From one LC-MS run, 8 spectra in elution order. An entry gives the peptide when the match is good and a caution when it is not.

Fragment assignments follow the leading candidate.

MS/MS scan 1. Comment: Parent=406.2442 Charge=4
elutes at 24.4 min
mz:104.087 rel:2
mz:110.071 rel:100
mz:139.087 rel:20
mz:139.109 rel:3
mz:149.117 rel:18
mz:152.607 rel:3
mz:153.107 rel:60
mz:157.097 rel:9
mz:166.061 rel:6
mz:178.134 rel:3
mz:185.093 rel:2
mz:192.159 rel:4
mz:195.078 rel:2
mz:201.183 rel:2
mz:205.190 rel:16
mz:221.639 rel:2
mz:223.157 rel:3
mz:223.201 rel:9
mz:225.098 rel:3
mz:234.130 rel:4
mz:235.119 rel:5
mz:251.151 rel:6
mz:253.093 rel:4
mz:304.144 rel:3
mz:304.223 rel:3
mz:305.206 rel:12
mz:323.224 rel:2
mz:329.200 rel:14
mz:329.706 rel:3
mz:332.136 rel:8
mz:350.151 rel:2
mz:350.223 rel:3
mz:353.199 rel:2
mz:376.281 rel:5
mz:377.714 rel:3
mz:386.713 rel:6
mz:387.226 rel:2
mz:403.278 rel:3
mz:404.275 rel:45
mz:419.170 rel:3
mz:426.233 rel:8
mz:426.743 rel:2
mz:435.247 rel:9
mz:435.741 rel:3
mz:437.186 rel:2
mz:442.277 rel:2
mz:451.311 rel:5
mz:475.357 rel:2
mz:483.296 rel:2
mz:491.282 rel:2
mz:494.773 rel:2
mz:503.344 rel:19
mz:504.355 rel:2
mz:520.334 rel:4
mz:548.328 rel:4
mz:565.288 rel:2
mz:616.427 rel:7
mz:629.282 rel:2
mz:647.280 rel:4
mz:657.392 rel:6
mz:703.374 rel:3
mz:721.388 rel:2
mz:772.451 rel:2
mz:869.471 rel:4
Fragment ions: 451.31 [y1]; 520.33 [y2]; 657.39 [y3]; 329.20 [y3^2]; 386.71 [y4^2]; 869.47 [y5]; 404.28 [b1]; 503.34 [b2]; 616.43 [b3]; 426.23 [y5-H2O^2]; 376.28 [a1]; 475.36 [a2]; 225.10 [internal-DH-CO]; 253.09 [internal-DH]; 110.07 [imm(H)]
Candidate peptides:
1. [+304.2054]-VVLHPDHS[-18.0106]K[+304.2054]: 90%
Precursor error: -5.2 ppm; Intensity explained: 46%; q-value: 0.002

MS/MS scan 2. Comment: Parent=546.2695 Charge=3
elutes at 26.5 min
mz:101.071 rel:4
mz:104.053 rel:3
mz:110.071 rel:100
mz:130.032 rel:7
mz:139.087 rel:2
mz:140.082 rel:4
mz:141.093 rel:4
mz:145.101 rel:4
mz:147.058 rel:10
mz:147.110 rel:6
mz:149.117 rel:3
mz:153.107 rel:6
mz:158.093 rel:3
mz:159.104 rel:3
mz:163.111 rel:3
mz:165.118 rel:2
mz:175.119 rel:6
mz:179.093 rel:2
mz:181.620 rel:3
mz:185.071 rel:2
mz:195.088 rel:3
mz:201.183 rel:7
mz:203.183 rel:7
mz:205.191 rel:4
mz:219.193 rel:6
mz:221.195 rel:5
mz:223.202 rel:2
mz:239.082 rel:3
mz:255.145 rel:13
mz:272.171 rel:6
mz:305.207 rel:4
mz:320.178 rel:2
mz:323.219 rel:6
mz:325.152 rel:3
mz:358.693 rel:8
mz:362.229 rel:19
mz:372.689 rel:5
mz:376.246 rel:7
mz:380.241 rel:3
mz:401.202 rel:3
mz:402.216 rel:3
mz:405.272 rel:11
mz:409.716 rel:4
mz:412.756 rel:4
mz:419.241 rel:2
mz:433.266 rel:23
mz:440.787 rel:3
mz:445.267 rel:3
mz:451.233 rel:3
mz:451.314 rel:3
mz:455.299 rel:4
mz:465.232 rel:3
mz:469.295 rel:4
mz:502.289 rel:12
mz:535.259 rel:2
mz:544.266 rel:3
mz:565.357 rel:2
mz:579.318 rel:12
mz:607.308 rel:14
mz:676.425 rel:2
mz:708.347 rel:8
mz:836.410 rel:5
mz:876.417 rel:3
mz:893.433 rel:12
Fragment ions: 175.12 [y1]; 272.17 [y2]; 419.24 [y3]; 708.35 [y6]; 836.41 [y7]; 893.43 [y8]; 362.23 [b1]; 433.27 [b2]; 607.31 [b3]; 372.69 [b4^2]; 401.20 [b5^2]; 465.23 [b6^2]; 544.27 [b8^2]; 158.09 [y1-NH3]; 255.15 [y2-NH3]; 402.22 [y3-NH3]; 876.42 [y8-NH3]; 535.26 [b8-H2O^2]; 405.27 [a2]; 579.32 [a3]; 195.09 [internal-HG]; 101.07 [imm(Q)]; 104.05 [imm(M)]; 110.07 [imm(H)]
Candidate peptides:
1. [+304.2054]-GAC[+71.0371]HGQTGMFPR: 75%

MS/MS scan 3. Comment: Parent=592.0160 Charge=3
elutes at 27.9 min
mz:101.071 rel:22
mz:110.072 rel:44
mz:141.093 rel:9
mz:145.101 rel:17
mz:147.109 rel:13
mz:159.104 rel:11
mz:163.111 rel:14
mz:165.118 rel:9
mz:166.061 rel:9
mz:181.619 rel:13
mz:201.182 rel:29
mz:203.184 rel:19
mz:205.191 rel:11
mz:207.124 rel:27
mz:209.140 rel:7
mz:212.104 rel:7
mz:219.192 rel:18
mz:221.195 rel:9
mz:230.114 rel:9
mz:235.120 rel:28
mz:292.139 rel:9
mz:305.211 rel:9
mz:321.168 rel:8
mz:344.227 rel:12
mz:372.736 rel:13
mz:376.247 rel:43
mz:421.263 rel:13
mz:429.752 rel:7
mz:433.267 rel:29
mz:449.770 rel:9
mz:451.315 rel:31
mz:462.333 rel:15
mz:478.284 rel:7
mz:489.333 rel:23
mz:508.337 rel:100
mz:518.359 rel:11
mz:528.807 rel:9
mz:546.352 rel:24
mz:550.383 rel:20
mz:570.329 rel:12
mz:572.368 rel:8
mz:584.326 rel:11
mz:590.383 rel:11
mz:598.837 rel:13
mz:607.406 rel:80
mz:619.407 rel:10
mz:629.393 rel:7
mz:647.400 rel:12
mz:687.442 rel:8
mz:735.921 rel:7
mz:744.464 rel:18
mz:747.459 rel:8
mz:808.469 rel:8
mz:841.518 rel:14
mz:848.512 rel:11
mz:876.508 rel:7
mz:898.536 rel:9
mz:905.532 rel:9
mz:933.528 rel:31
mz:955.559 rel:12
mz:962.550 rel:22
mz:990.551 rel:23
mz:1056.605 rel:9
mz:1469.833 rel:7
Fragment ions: 451.32 [y1]; 550.38 [y2]; 744.46 [y3]; 372.74 [y3^2]; 841.52 [y4]; 421.26 [y4^2]; 898.54 [y5]; 449.77 [y5^2]; 955.56 [y6]; 478.28 [y6^2]; 1056.61 [y7]; 528.81 [y7^2]; 376.25 [b1]; 489.33 [b2]; 590.38 [b3]; 876.51 [b6]; 933.53 [b7]; 584.33 [y8-NH3^2]; 572.37 [b3-H2O]; 848.51 [a6]; 905.53 [a7]; 212.10 [internal-GGP]; 101.07 [imm(Q)]; 110.07 [imm(H)]; 305.21 [tag ion]
Candidate peptides:
1. [+304.2054]-ALTQTGGPH[+57.0215]VK[+304.2054]: 65%

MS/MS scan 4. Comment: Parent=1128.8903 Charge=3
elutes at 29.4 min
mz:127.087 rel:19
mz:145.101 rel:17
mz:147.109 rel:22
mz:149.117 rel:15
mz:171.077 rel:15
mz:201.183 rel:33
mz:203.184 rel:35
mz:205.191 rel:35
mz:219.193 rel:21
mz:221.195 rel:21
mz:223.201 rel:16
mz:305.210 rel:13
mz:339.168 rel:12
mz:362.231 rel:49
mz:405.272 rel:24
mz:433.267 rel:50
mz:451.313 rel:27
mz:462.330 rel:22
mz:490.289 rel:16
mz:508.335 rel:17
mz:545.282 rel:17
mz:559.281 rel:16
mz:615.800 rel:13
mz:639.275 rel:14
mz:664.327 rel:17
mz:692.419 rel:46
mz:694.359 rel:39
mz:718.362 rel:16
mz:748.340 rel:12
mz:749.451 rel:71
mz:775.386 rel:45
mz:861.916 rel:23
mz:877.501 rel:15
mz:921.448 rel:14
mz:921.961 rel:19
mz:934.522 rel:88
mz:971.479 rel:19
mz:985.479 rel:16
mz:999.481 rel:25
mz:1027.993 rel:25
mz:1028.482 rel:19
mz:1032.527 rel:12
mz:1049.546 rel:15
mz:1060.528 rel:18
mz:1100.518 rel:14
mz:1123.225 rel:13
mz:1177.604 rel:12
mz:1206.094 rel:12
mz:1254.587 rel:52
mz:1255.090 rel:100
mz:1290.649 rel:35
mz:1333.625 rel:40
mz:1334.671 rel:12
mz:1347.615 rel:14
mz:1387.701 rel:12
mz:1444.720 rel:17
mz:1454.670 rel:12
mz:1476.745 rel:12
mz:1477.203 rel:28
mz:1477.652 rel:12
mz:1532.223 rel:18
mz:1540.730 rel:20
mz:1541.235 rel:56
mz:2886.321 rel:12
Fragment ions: 451.31 [y1]; 692.42 [y4]; 1177.60 [y9]; 1290.65 [y10]; 362.23 [b1]; 718.36 [b5]; 1060.53 [b8]; 615.80 [b10^2]; 664.33 [b11^2]; 861.92 [b16^2]; 1032.53 [a8]; 305.21 [tag ion]
Candidate peptides:
1. [+304.2054]-GGP[+15.9949]GERGEP[+15.9949]GPP[+15.9949]GPAGFPGAP[+15.9949]GQNGEP[+15.9949]GAK[+304.2054]: 30%

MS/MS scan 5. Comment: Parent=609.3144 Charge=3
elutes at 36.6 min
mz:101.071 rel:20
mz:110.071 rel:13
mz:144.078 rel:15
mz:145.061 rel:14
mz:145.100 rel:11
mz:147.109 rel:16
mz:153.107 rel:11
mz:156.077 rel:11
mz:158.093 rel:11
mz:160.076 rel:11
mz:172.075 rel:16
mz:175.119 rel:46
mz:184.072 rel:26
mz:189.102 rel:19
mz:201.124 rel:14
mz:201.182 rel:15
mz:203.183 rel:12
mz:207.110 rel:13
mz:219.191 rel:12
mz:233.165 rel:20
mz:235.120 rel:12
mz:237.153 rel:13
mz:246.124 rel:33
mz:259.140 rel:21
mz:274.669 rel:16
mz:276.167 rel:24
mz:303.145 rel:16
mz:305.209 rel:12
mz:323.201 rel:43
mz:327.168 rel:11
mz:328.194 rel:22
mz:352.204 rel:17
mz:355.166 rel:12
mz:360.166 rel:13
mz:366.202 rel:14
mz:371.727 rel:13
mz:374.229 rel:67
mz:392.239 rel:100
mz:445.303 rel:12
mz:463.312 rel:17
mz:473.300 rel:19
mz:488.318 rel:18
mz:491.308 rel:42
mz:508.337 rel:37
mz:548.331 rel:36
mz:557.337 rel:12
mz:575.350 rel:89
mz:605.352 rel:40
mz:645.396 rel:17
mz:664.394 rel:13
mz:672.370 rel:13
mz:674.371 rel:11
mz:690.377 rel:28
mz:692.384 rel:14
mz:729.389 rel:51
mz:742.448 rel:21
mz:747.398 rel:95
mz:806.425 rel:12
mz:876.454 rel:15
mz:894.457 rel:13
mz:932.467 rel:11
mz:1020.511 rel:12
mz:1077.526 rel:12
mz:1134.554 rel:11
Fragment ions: none made
Candidate peptides: unknown

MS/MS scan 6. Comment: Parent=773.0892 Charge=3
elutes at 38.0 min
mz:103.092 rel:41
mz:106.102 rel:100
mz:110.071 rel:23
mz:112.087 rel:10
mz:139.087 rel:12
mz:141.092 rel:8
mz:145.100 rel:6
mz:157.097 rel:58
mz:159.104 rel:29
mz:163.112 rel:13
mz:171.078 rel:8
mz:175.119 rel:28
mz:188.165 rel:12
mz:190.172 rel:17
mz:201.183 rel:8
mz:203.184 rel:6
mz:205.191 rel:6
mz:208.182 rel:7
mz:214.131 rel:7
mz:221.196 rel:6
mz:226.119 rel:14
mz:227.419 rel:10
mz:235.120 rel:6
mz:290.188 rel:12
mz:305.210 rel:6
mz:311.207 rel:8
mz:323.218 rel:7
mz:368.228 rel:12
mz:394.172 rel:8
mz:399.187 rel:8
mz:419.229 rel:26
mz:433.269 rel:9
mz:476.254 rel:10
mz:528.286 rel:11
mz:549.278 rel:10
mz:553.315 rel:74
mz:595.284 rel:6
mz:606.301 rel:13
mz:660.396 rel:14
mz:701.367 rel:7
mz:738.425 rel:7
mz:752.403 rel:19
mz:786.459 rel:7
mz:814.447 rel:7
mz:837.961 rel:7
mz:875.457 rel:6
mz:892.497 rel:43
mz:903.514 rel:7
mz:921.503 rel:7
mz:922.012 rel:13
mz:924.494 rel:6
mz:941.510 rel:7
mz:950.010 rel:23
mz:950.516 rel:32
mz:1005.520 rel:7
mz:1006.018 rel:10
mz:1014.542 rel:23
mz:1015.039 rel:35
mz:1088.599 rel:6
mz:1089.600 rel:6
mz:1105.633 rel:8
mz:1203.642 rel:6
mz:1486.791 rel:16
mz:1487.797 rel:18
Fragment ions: 175.12 [y1]; 528.29 [y6]; 738.43 [y8]; 892.50 [y10]; 1105.63 [y12]; 553.32 [y12^2]; 1487.80 [y16]; 1088.60 [y12-NH3]; 752.40 [b13-H2O^2]; 226.12 [internal-GPA]; 112.09 [imm(R-NH3)]; 305.21 [tag ion]; 1089.60 [y12-NH3+i]
Candidate peptides:
1. [+304.2054]-EGPAGLPGIDGRPGPIGPAGAR via the M+1 peak: 65%

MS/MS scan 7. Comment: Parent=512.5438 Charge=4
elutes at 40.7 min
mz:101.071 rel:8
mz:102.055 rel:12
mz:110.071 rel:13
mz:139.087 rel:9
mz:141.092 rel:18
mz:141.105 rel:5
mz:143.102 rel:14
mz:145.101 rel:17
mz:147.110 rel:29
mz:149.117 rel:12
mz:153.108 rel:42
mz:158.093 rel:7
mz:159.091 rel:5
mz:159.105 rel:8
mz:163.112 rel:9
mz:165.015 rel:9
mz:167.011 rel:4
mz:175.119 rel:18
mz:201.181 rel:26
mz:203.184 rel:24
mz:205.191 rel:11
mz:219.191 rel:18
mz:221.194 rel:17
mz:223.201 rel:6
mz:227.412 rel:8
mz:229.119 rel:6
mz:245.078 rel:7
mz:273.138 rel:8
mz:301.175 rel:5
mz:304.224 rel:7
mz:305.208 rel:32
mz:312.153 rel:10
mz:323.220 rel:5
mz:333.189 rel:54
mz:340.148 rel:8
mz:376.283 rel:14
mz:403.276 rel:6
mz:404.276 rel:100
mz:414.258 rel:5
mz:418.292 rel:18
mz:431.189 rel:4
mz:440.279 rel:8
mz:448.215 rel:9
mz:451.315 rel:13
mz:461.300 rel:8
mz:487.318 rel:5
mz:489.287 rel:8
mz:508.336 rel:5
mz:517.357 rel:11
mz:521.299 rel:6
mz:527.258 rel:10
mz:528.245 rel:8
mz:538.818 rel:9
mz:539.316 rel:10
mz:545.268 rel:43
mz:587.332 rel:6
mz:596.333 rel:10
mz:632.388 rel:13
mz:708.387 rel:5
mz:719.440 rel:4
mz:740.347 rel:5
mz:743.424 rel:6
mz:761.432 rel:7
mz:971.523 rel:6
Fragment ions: 175.12 [y1]; 333.19 [y3]; 448.22 [y4]; 545.27 [y5]; 273.14 [y5^2]; 489.29 [y6^2]; 538.82 [y7^2]; 587.33 [y8^2]; 708.39 [y10^2]; 404.28 [b1]; 517.36 [b2]; 632.39 [b3]; 761.43 [b4]; 971.52 [b6]; 158.09 [y1-NH3]; 431.19 [y4-NH3]; 527.26 [y5-H2O]; 528.25 [y5-NH3]; 743.42 [b4-H2O]; 376.28 [a1]; 229.12 [internal-ID]; 245.08 [internal-DE]; 340.15 [internal-ELD[-18.0106]]; 102.06 [imm(E)]; 539.32 [y7^2+i]
Candidate peptides:
1. [+304.2054]-VIDELD[-18.0106]VK[+304.2054]PDGTR: 55%
2. [+304.2054]-VIDE[-18.0106]LDVK[+304.2054]PDGTR: 30%
Positional isomers that this scan does not fully resolve.

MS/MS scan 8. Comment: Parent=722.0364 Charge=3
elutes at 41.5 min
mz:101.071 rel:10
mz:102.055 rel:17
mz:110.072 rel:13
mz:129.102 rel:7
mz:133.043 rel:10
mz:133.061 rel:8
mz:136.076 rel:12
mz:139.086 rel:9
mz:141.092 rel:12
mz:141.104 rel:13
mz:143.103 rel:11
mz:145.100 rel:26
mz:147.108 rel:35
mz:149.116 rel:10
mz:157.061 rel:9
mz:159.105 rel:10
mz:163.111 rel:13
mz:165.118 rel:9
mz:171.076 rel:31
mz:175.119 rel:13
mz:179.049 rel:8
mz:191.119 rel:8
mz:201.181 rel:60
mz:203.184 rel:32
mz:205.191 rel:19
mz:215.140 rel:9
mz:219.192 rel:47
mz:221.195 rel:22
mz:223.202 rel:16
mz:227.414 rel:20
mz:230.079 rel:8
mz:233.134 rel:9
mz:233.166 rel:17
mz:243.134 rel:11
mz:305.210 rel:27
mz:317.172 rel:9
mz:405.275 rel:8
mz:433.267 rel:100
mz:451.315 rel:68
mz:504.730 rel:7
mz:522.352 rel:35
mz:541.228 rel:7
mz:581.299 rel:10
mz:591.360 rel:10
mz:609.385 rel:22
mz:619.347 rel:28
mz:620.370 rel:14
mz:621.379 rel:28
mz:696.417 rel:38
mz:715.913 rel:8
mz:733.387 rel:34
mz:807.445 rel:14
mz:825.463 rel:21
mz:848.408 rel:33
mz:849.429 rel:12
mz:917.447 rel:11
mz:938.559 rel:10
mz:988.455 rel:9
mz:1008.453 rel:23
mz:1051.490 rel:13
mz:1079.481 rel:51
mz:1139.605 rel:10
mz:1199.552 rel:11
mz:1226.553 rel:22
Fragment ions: 451.32 [y1]; 522.35 [y2]; 609.39 [y3]; 696.42 [y4]; 825.46 [y5]; 433.27 [b1]; 619.35 [b2]; 733.39 [b3]; 848.41 [b4]; 1008.45 [b5]; 1079.48 [b6]; 1226.55 [b7]; 807.45 [y5-H2O]; 1139.61 [y8-NH3]; 405.28 [a1]; 591.36 [a2]; 1051.49 [a6]; 243.13 [internal-LE]; 101.07 [imm(Q)]; 102.06 [imm(E)]; 133.04 [imm(C(cam))]; 305.21 [tag ion]
Candidate peptides:
1. [+304.2054]-QWNN[+0.9840]C[+57.0215]AFLESSAK[+304.2054]: 98%
Precursor error: -0.3 ppm; Intensity explained: 48%; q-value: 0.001

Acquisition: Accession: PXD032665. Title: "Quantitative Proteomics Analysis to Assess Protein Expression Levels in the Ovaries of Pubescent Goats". The origin of the sample is Capra hircus. The study compares ovarian protein abundance between prepubertal and pubertal goats of an indigenous breed to find proteins linked to puberty onset. Left ovaries from three prepubertal and three pubertal goats were labelled with iTRAQ, pooled and analysed together by LC-MS/MS. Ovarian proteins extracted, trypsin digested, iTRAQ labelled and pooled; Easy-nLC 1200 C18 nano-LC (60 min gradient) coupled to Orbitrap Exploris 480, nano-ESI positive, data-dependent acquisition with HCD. Recorded for this sample: strain: Anhui white goat; material: ovary; itraq mix: prepubertal and pubertal ovaries. The peptides come from proteins digested with trypsin.